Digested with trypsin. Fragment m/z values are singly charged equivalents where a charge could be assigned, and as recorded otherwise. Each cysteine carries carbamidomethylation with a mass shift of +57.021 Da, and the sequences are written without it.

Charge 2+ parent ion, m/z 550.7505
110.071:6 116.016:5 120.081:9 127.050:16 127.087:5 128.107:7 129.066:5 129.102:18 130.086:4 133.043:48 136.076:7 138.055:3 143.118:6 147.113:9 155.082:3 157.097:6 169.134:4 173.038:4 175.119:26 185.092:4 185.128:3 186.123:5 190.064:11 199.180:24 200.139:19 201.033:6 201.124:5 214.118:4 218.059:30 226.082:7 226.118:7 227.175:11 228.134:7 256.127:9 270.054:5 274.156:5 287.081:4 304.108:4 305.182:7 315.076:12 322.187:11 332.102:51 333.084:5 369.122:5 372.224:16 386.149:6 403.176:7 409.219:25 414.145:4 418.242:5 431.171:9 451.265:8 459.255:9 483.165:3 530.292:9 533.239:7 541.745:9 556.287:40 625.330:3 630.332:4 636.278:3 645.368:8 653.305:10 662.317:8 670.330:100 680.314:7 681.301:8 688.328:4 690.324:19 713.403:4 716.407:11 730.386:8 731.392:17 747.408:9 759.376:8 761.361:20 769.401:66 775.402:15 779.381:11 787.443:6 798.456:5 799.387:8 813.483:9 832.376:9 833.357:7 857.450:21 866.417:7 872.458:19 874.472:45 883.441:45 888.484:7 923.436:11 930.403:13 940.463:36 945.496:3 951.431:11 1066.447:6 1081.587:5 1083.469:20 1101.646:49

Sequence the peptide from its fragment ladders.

Precursor (2+) at m/z 550.7505: neutral mass 1099.486 Da.

y ions read from the C-terminal end; the starting point is water plus a proton (19.018):
y1 175.119: +156.101 = R
y2 322.187: +147.068 = F
y3 409.219: +87.032 = S
y4 556.287: +147.068 = F
y5 670.330: +114.043 = N
y6 769.401: +99.071 = V
y7 883.441: +114.040 = N
y8 940.463: +57.022 = G
From the last y ion to the intact peptide (MH+): 160.03 = C(+57.02)

Take a proton (1.007) as the start and read the b series from the N-terminus:
b2 218.059: +217.052 = possibly C(+57.02) + G
b3 332.102: +114.043 = N
b4 431.171: +99.069 = V

The matched peptide reads CGNVNFSFR and has a calculated mass of 1099.487 Da.

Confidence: confident
Assignments:
670.33	y_5
769.40	y_6
332.10	b_3
133.04	a_1
883.44	y_7
556.29	y_4
940.46	y_8
218.06	b_2
175.12	y_1
409.22	y_3
315.08	b_3-NH3
923.44	y_8-NH3
190.06	a_2
322.19	y_2
653.31	y_5-NH3
120.08	imm(F)
431.17	b_4
541.75	parent-H2O²⁺
403.18	a_4
866.42	y_7-NH3
186.12	int NV-CO
414.15	b_4-NH3
304.11	a_3
214.12	int NV